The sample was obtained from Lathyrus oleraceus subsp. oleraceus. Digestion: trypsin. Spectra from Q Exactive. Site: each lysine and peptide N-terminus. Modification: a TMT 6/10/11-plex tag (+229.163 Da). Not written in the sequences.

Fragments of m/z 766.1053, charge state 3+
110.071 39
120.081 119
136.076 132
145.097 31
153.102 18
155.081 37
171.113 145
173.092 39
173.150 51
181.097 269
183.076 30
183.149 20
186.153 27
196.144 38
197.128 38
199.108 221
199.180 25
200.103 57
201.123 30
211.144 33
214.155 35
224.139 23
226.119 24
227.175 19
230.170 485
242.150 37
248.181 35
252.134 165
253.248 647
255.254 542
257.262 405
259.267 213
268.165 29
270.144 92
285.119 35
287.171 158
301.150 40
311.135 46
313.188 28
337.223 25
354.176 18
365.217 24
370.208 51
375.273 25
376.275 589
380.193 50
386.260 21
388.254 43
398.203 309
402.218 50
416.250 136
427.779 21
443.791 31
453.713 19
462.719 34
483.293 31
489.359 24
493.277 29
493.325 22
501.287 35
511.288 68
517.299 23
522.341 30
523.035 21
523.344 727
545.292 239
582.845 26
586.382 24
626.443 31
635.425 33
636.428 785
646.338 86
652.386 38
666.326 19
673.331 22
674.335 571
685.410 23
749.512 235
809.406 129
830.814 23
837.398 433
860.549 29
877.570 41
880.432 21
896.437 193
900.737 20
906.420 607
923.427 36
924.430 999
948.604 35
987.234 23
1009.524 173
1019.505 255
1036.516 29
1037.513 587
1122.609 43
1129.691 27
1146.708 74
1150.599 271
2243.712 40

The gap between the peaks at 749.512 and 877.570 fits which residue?
The gap is 128.058, which matches glutamine (Q), residue mass 128.059.

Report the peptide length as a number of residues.
Residues: 15.

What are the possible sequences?
#1 WEEYSLIPTAQILFK (99%)

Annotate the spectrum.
{"immonium F": 120.081, "immonium Y": 136.076, "internal-TA-CO": 145.097, "internal-TA-H2O": 155.081, "internal-PT-CO": 171.113, "internal-TA": 173.092, "internal-PT-H2O": 181.097, "internal-IP-CO": 183.149, "internal-PT": 199.108, "internal-LI-CO": 199.180, "internal-AQ": 200.103, "internal-SL": 201.123, "internal-IP": 211.144, "internal-QI-CO": 214.155, "internal-LI": 227.175, "whole tag": 230.170, "internal-QI": 242.150, "internal-PTA-H2O": 252.134, "internal-PTA": 270.144, "internal-TAQ": 301.150, "internal-AQI": 313.188, "y1": 376.275, "a1": 388.254, "internal-PTAQ": 398.203, "b1": 416.250, "internal-PTAQI": 511.288, "a2": 517.299, "y2": 523.344, "b2": 545.292, "y3": 636.428, "a3": 646.338, "b3": 674.335, "y4": 749.512, "a4": 809.406, "b4": 837.398, "y5-NH3": 860.549, "y5": 877.570, "a5": 896.437, "b5-H2O": 906.420, "b5": 924.430, "y6": 948.604, "a6": 1009.524, "b6-H2O": 1019.505, "b6": 1037.513, "a7": 1122.609, "y8-NH3": 1129.691, "y8": 1146.708, "b7": 1150.599}

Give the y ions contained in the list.
y1, y2, y3, y4, y5, y6 and y8.

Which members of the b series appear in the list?
b1, b2, b3, b4, b5, b6 and b7.

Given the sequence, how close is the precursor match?
Calculated m/z: 766.1046; error: +0.9 ppm.